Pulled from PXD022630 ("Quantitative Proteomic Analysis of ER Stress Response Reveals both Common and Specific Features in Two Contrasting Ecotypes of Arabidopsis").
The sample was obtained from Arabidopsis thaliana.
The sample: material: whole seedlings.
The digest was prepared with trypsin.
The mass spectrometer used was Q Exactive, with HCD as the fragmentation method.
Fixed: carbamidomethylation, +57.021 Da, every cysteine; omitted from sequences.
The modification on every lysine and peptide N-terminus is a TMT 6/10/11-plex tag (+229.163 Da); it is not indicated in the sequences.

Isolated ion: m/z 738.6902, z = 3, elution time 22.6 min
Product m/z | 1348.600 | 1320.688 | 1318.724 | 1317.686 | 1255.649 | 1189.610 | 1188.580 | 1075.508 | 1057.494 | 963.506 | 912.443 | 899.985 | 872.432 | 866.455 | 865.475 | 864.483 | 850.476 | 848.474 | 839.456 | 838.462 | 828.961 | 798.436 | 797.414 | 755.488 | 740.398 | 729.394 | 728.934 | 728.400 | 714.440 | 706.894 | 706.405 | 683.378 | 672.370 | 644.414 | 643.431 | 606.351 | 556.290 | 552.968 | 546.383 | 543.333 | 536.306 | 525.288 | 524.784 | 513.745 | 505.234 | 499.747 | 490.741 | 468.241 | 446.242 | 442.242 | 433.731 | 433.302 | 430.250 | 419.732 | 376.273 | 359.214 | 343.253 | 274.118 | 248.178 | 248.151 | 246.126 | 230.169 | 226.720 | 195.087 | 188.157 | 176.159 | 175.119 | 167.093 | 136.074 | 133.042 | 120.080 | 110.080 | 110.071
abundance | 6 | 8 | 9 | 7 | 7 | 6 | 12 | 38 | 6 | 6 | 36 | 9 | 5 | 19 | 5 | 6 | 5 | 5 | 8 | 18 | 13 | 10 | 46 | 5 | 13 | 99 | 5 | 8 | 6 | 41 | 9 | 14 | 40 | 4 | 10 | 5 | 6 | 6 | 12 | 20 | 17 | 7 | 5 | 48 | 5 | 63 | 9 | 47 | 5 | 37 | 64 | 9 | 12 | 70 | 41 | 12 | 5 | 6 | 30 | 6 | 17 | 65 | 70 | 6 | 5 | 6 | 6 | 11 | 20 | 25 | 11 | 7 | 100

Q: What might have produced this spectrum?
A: EALEGHCIYDGGFCK
Posterior probability: 99%

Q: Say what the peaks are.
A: y1 = 376.273 | y2 = 536.306 | y3 = 683.378 | y4 = 740.398 | y5 = 797.414 | y6 = 912.443 | y7 = 1075.508 | y8 = 1188.580 | y9 = 1348.600 | b1 = 359.214 | b2 = 430.250 | b3 = 543.333 | b4 = 672.370 | b5 = 729.394 | b6 = 866.455 | b6++ = 433.731 | b7++ = 513.745 | y7-H2O = 1057.494 | a6 = 838.462 | internal GH-CO = 167.093 | internal GH = 195.087 | internal CI-CO = 246.126 | internal CI = 274.118 | imm(H) = 110.071 | imm(F) = 120.080 | imm(C(cam)) = 133.042 | imm(Y) = 136.074 | intact tag = 230.169 | a6 isotope = 839.456